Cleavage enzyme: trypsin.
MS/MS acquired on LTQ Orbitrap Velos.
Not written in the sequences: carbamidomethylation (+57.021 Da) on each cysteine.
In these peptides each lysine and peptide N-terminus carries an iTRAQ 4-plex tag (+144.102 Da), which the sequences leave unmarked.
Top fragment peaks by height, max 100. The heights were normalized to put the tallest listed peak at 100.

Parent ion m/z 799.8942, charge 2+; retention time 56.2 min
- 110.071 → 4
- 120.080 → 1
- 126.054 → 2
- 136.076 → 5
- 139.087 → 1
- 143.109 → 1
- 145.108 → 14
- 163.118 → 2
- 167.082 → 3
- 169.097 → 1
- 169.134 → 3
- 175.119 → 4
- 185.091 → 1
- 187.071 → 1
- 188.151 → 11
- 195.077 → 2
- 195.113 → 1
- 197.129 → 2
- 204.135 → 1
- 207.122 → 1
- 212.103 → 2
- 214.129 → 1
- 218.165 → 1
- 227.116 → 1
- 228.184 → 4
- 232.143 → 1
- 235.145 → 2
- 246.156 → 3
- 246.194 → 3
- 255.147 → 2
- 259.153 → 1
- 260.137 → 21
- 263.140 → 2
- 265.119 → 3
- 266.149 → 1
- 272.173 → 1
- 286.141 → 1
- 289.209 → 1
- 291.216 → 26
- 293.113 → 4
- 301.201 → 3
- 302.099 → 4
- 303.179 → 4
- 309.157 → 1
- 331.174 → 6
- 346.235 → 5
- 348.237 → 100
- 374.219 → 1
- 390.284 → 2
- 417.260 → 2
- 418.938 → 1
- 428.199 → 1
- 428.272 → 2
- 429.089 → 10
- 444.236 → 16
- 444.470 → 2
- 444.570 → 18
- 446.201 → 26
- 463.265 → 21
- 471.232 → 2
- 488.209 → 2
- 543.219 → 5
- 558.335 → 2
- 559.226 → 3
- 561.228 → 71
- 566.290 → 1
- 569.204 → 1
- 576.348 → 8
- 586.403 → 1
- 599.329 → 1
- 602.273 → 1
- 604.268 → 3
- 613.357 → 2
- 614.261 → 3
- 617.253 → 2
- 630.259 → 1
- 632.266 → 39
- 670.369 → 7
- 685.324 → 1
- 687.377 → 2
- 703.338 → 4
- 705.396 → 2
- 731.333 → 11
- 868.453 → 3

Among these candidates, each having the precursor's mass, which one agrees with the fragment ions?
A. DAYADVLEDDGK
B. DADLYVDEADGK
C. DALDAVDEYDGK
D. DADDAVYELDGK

Candidate D.

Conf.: 0.99
Fragment annotation: {"291.216": "y1+", "348.237": "y2+", "463.265": "y3+", "576.348": "y4+", "705.396": "y5+", "868.453": "y6+", "260.137": "b1+", "331.174": "b2+", "446.201": "b3+", "561.228": "b4+", "632.266": "b5+", "731.333": "b6+", "558.335": "y4-H2O+", "687.377": "y5-H2O+", "543.219": "b4-H2O+", "614.261": "b5-H2O+", "232.143": "a1+", "303.179": "a2+", "604.268": "a5+", "703.338": "a6+", "187.071": "int. AD", "235.145": "int. VY-CO", "263.140": "int. VY", "265.119": "int. YE-CO", "286.141": "int. DAV", "293.113": "int. YE", "302.099": "int. ADD", "136.076": "Y immonium", "145.108": "tag ion"}